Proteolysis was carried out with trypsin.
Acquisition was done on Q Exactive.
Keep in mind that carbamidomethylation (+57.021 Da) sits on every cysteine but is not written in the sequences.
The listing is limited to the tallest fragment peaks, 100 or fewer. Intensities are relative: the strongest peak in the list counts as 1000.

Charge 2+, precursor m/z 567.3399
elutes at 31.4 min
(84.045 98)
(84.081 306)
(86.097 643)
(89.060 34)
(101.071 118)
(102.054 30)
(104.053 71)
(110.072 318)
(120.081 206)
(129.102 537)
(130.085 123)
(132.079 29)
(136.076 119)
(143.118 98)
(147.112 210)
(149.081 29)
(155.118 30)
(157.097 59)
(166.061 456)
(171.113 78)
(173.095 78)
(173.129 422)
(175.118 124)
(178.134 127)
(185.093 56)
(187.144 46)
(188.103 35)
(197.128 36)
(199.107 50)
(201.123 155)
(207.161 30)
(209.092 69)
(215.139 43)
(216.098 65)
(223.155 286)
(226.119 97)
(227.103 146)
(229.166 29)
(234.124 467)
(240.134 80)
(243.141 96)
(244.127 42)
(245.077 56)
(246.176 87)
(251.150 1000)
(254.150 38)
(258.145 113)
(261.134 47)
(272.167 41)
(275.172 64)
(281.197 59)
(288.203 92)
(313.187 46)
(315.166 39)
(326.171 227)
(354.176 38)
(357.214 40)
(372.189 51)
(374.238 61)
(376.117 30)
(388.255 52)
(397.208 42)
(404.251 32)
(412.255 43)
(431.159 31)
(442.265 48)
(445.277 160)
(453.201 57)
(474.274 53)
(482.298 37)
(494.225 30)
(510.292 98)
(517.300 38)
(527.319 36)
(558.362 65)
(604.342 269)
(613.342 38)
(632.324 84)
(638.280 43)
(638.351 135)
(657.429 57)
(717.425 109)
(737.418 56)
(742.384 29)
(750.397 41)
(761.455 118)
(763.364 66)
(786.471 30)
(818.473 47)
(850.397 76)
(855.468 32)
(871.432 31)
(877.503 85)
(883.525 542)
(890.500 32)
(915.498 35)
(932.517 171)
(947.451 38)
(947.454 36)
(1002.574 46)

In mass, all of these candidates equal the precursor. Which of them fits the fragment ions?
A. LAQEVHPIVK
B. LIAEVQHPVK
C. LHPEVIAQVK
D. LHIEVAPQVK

Answer: C
Series b and y, matched ions: 2 for A, 1 for B, 9 for C and 5 for D.

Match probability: 0.99
Marked peaks: {"imm E-H2O": 84.05, "imm K-NH3": 84.08, "imm L/I": 86.10, "imm Q": 101.07, "imm E": 102.05, "imm H": 110.07, "y1-H2O": 129.10, "y1-NH3": 130.09, "y1": 147.11, "a2": 223.16, "b2": 251.15, "int IAQ": 313.19, "int PEV": 326.17, "y3-NH3": 357.21, "y3": 374.24, "int VIAQ": 412.26, "y8++": 442.27, "y4": 445.28, "int PEVIA": 510.29, "y5": 558.36, "int PEVIAQ": 638.35, "y6": 657.43, "y7": 786.47, "y8": 883.53, "y9-H2O": 1002.57}